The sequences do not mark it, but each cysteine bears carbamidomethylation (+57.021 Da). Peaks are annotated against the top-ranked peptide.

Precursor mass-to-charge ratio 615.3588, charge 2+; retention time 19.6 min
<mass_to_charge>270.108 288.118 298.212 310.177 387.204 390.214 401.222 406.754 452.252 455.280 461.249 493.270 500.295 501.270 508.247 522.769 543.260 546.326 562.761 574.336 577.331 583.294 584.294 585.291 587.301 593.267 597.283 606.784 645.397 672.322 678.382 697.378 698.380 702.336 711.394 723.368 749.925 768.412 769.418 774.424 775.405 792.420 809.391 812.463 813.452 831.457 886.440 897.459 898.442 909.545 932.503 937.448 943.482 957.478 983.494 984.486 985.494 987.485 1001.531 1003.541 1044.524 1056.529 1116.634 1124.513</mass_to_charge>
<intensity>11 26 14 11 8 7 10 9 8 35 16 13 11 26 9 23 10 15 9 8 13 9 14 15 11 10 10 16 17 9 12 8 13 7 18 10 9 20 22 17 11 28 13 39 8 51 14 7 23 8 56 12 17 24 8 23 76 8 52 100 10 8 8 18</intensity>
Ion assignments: [(270.108, "internal-TGE-H2O"), (288.118, "internal-TGE"), (298.212, "b3"), (493.270, "y10-H2O++"), (546.326, "y5"), (645.397, "y6"), (813.452, "y8-H2O"), (831.457, "y8"), (932.503, "y9"), (1003.541, "y10"), (1116.634, "y11")]
Proposed peptide: LLATGEVTQVAK
Assignment confidence: firm
Elemental formula: C54H96N14O18
Monoisotopic mass: 1228.7027 Da
Mass error: +0.3 ppm
Cleavages seen: 6 of 11
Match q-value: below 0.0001
Taxon: Myxococcus xanthus

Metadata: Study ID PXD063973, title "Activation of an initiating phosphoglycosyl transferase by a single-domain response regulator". Sampled organism(s): Myxococcus xanthus DK 1622. Digestion protease: trypsin. Run on Orbitrap Exploris 480, fragmented with HCD.